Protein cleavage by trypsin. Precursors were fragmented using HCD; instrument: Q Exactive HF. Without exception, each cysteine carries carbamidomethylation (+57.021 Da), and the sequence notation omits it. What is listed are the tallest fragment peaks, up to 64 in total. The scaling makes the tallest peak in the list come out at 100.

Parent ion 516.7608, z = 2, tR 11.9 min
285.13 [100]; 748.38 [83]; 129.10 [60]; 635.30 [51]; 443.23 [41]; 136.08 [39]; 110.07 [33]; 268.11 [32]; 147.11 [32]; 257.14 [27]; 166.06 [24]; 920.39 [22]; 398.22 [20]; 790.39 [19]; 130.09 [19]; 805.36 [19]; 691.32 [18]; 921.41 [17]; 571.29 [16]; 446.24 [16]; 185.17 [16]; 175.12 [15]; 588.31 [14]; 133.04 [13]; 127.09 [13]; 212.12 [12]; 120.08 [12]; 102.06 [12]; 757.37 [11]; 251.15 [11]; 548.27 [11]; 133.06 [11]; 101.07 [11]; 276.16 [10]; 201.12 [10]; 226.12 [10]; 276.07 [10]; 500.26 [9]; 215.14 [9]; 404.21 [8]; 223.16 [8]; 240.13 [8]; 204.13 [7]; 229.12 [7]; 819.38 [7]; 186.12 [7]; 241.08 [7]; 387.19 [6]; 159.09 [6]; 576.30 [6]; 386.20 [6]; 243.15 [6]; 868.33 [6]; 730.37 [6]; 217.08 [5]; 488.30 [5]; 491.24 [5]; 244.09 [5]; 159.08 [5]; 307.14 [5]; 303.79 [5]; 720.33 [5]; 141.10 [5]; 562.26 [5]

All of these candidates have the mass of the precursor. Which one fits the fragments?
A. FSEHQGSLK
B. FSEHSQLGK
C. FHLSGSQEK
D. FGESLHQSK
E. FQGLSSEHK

Option C, FHLSGSQEK. Matching b and y ions: 2 for A, 3 for B, 11 for C, 2 for D and 4 for E.

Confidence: 99%
What each peak is: 147.11 (y1), 276.16 (y2), 404.21 (y3), 491.24 (y4), 548.27 (y5), 635.30 (y6), 748.38 (y7), 443.23 (y8(2+)), 285.13 (b2), 398.22 (b3), 757.37 (b7), 129.10 (y1-18), 130.09 (y1-17), 386.20 (y3-18), 387.19 (y3-17), 730.37 (y7-18), 257.14 (a2), 201.12 (int. LS), 223.16 (int. HL-28), 251.15 (int. HL), 101.07 (immonium Q), 102.06 (immonium E), 110.07 (immonium H), 120.08 (immonium F)